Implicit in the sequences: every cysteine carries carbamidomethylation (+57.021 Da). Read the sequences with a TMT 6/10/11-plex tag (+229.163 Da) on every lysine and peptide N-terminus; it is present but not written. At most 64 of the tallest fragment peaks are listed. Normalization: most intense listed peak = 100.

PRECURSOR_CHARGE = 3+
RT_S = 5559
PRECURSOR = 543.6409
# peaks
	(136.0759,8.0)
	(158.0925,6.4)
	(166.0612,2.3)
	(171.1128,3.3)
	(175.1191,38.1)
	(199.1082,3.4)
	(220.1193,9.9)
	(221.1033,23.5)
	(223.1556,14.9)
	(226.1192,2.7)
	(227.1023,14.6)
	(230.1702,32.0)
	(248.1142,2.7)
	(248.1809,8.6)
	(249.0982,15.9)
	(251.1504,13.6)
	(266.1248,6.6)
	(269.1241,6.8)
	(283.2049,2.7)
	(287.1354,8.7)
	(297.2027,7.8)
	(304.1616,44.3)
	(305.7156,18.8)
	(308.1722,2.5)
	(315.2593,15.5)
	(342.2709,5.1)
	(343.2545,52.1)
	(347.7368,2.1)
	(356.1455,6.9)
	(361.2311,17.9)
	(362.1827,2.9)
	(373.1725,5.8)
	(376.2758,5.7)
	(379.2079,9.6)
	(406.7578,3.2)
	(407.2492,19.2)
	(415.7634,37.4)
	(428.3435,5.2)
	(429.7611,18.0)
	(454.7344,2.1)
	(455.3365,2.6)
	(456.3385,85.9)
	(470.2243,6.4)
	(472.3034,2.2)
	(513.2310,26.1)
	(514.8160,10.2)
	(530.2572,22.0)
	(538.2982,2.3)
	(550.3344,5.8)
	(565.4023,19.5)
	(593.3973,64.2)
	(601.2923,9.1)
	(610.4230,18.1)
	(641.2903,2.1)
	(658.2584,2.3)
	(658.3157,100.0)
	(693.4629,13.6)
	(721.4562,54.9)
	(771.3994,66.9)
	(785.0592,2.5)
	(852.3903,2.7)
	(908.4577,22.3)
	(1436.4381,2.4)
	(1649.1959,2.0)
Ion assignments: 175.1191 (y1+); 304.1616 (y2+); 530.2572 (y4+); 601.2923 (y5+); 658.3157 (y6+); 771.3994 (y7+); 908.4577 (y8+); 454.7344 (y8++); 343.2545 (b1+); 456.3385 (b2+); 593.3973 (b3+); 297.2027 (b3++); 721.4562 (b4+); 361.2311 (b4++); 429.7611 (b5++); 514.8160 (b7++); 550.3344 (b8++); 158.0925 (y1-NH3+); 287.1354 (y2-NH3+); 513.2310 (y4-NH3+); 641.2903 (y6-NH3+); 315.2593 (a1+); 428.3435 (a2+); 565.4023 (a3+); 693.4629 (a4+); 171.1128 (LG internal); 199.1082 (PE-CO internal); 223.1556 (LH-CO internal); 226.1192 (GAP internal); 227.1023 (PE internal); 251.1504 (LH internal); 266.1248 (HQ internal); 308.1722 (HLG internal); 356.1455 (PEE internal); 379.2079 (LHQ internal); 230.1702 (tag ion)
Leading candidate: ILHQHLGAPEER
Reliability: 0.99
Competing matches: none in contention
Modified residues: only the fixed ones
Chemical formula: C69[13C]4H118N21[15N]O20
Mass error: +0.7 ppm
Intensity explained: 79%
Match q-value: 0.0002
From protein: Myoferlin (MYOF, Q9NZM1)
Position in protein: 1715-1726
Organism: Homo sapiens

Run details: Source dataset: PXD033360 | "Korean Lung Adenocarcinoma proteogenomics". Source species: Homo sapiens. Sample conditions: material: lung tissue; clinical group: never-smoker lung adenocarcinoma without EGFR or ALK alteration; extract: tryptic peptides, high-pH reversed-phase fraction, global proteome; fraction: 21. Cleavage enzyme: trypsin. Tandem mass spectra were obtained on Q Exactive by means of HCD fragmentation.